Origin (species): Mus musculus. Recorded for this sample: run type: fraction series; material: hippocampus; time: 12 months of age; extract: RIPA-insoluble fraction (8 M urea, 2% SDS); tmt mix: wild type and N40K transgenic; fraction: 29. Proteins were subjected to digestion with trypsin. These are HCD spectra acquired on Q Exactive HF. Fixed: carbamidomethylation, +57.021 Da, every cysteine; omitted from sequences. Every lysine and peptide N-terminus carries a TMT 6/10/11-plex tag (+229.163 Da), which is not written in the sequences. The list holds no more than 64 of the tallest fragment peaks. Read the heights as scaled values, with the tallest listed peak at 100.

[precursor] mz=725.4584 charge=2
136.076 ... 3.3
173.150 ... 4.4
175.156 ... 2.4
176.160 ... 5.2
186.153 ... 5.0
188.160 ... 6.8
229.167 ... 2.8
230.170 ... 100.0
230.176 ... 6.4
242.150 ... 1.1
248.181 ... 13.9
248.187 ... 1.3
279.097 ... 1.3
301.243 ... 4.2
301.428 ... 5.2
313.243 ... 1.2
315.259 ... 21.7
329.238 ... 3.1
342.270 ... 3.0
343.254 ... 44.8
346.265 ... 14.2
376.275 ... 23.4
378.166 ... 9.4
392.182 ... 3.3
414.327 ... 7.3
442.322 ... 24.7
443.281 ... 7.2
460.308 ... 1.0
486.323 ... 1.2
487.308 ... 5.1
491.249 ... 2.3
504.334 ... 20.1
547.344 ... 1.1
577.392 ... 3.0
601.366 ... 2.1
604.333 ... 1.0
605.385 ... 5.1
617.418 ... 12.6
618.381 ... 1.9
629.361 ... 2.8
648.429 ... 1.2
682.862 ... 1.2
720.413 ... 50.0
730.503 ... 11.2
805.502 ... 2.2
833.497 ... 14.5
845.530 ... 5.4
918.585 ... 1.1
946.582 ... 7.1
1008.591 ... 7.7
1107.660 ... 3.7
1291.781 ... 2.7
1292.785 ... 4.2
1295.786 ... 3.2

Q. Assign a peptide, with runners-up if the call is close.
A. LVYDIIQK (confident, 99%)

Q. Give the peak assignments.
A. cleaved tag 230.170 | b4 720.413 | b1 343.254 | b2 442.322 | y1 376.275 | a1 315.259 | y2 504.334 | b5 833.497 | y3 617.418 | y4 730.503 | int(VYD) 378.166 | y6 1008.591 | a2 414.327 | b6 946.582 | y5 845.530 | b3 605.385 | y2-NH3 487.308 | y7 1107.660 | immonium Y 136.076 | int(YDI) 392.182 | a3 577.392 | int(VYDI) 491.249 | a5 805.502 | int(YD) 279.097 | y2-H2O 486.323 | a6 918.585 | int(IQ) 242.150

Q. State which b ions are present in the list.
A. b1, b2, b3, b4, b5 and b6.

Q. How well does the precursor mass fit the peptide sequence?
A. m/z (calc) = 725.4577; error = +1.0 ppm.